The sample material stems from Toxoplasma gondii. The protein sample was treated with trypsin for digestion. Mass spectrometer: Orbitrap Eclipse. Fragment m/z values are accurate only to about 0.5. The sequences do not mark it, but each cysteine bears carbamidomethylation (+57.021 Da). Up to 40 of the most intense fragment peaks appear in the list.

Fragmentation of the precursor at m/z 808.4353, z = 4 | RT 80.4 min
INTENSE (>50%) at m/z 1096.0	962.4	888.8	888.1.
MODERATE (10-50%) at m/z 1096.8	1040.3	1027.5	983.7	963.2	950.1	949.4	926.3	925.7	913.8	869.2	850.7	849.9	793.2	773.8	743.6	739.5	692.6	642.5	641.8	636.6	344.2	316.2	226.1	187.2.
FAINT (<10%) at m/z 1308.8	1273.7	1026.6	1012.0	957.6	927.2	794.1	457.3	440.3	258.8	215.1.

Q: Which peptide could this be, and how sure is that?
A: LGNTALGGGGDKPAVPQLVVDEVVVVDDGRQR, 0.99

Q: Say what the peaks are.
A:
258.8,y4 2+
316.2,y5 2+
440.3,b5-NH3
457.3,b5
636.6,y11 2+
641.8,y17 3+
743.6,y13 2+
773.8,y21 3+
793.2,y14 2+
849.9,y24 3+ or y15 2+
869.2,y25 3+
888.1,y26 3+
913.8,y16 2+ or b20-H2O 2+
925.7,y27 3+
949.4,y28 3+
962.4,y17 2+
1012.0,y18 2+
1026.6,y9-NH3
1040.3,y31 3+
1096.0,y20 2+
1308.8,b15